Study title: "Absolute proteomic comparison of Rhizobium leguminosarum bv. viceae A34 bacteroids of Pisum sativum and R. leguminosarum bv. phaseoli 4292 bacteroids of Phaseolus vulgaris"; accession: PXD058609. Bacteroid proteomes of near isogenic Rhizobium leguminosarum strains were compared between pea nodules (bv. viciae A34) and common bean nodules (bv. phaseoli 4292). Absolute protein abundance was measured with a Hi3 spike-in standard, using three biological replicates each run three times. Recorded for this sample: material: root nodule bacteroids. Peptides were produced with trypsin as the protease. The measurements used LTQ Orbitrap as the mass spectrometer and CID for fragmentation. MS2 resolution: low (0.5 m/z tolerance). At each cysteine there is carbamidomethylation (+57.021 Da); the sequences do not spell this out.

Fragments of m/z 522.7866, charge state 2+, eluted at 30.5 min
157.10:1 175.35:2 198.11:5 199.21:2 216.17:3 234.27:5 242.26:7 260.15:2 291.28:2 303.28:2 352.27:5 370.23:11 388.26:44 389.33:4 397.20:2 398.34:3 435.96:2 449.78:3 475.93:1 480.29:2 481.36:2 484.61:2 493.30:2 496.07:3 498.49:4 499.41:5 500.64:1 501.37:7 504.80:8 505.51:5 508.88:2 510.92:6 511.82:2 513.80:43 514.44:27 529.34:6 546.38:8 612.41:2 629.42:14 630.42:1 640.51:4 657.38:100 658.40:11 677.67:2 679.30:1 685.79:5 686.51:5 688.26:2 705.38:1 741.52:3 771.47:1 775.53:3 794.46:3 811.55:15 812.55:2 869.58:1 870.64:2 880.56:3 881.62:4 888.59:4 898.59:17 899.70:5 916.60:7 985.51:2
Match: RIGAMQPGSK (prob. 99%)
Modified residues: none
Chemical formula: C43H77N15O13S
Share of listed intensity explained: 69%
Bond coverage: 8 of 9
Order taken from the database: G3-A4
Annotated peaks:
* 657.38 = b6
* 388.26 = y4
* 513.80 = p-H2O²⁺
* 898.59 = b9
* 811.55 = b8
* 629.42 = y6-H2O or a6
* 370.23 = a4 or y4-H2O
* 658.40 = b6 isotope
* 501.37 = a5
* 242.26 = a2
* 529.34 = b5
* 899.70 = b9 isotope
* 499.41 = y5-NH3
* 234.27 = y2
* 888.59 = y9
* 389.33 = y4 isotope
* 775.53 = y8
* 794.46 = b8-NH3
* 398.34 = b4
* 216.17 = y2-H2O
* 880.56 = b9-H2O
* 291.28 = y3
* 812.55 = b8 isotope